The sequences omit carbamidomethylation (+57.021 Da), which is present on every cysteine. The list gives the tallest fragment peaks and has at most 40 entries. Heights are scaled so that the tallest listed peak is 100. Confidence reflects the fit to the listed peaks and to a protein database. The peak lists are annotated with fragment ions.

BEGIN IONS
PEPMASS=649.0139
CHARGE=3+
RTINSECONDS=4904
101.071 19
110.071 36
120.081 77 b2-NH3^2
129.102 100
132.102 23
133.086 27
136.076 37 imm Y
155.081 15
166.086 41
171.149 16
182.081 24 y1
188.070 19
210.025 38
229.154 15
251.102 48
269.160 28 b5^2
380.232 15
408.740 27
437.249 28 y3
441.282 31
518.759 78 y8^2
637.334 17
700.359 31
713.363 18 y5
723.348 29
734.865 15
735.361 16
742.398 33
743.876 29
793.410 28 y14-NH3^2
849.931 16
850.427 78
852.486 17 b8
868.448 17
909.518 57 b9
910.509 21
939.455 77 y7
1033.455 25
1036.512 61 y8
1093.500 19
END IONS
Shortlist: {"RVSPPLTTGPPEFERVY": "90%"}
Precursor error: +4.8 ppm; Protein: Leukotriene C4 synthase (LTC4S, Q16873); Residues: 34-50; Species: Homo sapiens; Measured neutral mass: 1944.020 Da; Residues the ladder does not order: R1-P5, L6-T8, P11-E12, F13-E14, R15-V16

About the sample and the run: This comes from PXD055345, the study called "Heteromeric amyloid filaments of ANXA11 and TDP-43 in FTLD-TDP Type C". The sample originates from Homo sapiens. Enzyme: chymotrypsin. Instrument: Q Exactive Plus; fragmentation: HCD.